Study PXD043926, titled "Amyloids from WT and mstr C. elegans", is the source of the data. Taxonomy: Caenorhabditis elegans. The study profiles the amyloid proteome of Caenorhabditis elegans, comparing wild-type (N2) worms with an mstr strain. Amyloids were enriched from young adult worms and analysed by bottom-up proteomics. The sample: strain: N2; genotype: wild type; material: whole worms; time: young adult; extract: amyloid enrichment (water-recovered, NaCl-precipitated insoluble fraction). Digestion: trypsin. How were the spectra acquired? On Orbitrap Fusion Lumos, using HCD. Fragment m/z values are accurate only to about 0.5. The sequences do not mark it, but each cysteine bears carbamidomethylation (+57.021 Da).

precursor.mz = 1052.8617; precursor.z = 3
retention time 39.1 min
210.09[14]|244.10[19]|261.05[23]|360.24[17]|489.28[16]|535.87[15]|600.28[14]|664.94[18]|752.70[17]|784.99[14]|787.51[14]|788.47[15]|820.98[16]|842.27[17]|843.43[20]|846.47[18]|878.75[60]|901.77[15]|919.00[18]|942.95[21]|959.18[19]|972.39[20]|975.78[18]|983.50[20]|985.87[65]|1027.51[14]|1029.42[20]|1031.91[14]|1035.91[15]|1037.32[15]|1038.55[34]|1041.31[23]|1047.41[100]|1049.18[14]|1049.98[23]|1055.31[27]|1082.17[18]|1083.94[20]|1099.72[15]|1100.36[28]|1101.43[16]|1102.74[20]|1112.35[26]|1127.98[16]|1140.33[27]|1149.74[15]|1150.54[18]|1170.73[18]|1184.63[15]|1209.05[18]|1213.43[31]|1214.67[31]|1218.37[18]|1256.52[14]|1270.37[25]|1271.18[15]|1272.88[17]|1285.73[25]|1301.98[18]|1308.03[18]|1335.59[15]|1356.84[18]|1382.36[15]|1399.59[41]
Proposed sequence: SDLQRELEELGEKLDEQGGATAAQVEVNK
Confidence in the match: high
Mods: none
Error: +1.6 ppm
Bond coverage: 11 of 28
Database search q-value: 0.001
From protein: Myosin-4 (unc-54, P02566)
Taxon: Caenorhabditis elegans
Precursor neutral mass: 3155.563 Da
Peak labels: y2 = 261.05; b5 = 600.28; b14(2+) = 820.98; b7 = 842.27; b15(2+) = 878.75; b16(2+) = 942.95; y19(2+) = 972.39; y27(3+) = 985.87; y20(2+) = 1029.42; b18(2+) = 1035.91; b20(2+) = 1099.72; b9 = 1100.36; b9 M+1 = 1101.43; b10 = 1213.43; b12 or b26(2+) = 1399.59